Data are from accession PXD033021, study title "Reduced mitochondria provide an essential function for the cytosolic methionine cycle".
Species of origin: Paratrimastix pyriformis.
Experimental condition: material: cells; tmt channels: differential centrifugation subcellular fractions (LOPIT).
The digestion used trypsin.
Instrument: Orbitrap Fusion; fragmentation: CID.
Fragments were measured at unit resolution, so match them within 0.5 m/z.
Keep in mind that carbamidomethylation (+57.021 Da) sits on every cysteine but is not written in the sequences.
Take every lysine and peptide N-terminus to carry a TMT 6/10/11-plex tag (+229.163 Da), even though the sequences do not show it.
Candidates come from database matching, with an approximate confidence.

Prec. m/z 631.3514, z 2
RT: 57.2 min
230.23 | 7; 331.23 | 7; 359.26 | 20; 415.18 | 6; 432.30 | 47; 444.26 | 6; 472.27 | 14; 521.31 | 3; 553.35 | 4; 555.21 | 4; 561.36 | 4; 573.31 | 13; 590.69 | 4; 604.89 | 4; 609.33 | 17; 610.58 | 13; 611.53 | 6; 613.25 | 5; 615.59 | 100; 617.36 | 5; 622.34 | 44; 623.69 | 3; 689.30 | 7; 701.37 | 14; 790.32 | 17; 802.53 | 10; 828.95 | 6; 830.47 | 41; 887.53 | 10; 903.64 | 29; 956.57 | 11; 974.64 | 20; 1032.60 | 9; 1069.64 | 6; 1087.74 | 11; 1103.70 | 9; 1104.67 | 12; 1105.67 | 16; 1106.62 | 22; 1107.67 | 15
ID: ELTQEGSIR
Certainty: 0.99
Molecular formula: C50[13C]4H93N14[15N]O19; Monoisotopic mass: 1260.6877 Da; Precursor mass error: +0.5 ppm; Explained intensity: 57%; Bonds covered: 8 of 8; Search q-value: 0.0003; Species: Paratrimastix pyriformis; Observed mass: 1260.688 Da; Order not fixed by the main ion series: none
Explained peaks:
- 331.23: a1
- 359.26: b1
- 415.18: y4-NH3
- 432.30: y4
- 444.26: a2
- 472.27: b2
- 555.21: b3-H2O
- 561.36: y5
- 573.31: b3
- 622.34: prec-H2O++
- 689.30: y6
- 701.37: b4
- 790.32: y7
- 802.53: a5
- 830.47: b5
- 887.53: b6
- 903.64: y8
- 956.57: b7-H2O
- 974.64: b7
- 1069.64: b8-H2O
- 1087.74: b8